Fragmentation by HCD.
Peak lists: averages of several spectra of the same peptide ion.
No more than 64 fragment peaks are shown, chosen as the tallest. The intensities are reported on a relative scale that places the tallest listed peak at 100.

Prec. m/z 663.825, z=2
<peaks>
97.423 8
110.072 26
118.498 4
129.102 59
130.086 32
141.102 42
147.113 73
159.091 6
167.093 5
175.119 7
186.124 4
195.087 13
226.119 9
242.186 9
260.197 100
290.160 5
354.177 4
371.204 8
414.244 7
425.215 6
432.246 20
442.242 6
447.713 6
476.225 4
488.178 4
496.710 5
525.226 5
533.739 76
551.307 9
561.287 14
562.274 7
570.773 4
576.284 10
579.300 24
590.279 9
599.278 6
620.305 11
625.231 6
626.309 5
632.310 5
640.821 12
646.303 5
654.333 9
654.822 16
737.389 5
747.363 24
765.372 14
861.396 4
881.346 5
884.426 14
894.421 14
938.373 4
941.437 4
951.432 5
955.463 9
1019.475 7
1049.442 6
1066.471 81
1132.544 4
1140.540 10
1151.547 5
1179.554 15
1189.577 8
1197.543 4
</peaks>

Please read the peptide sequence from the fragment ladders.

The precursor ion at m/z 663.825 carries charge 2+, so its neutral mass is 1325.635 Da.

From the C-terminus, the y series, with water plus one proton (19.018) as its origin:
y1 147.113: +128.095 = K
y2 260.197: +113.084 = L/I
y4 432.246: +172.049 = possibly D + G
y5 561.287: +129.041 = E
y6 747.363: +186.076 = W
y7 884.426: +137.063 = H
y8 955.463: +71.037 = A
y10 1140.540: +185.077 = possibly A + N, or G + Q
Beyond the last y ion, up to the whole peptide (MH+): 186.10 = possibly S + V

From these steps alone: [186.10 Da][185.077 Da]AHWE[172.049 Da]LK. L is written for L/I.

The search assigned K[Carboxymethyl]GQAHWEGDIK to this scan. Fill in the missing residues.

186.10: K[Carboxymethyl], 186.100 by calculation
185.077: GQ, 185.080 by calculation
172.049: GD, 172.048 by calculation
Calculated mass 1325.636 Da; observed 1325.635 Da.

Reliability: 99%
Peak identities:
m/z 147.113: y1
m/z 260.197: y2
m/z 432.246: y4
m/z 561.287: y5
m/z 747.363: y6
m/z 884.426: y7
m/z 955.463: y8
m/z 1140.540: y10
m/z 570.773: y10^2
m/z 129.102: y1-18
m/z 130.086: y1-17
m/z 242.186: y2-18
m/z 226.119: b2-18
m/z 354.177: b3-18
m/z 425.215: b4-18
m/z 562.274: b5-18
m/z 1049.442: b9-18
m/z 525.226: b9-18^2
m/z 654.822: parent-18^2
m/z 488.178: internal WEGD
m/z 110.072: H immonium
m/z 159.091: W immonium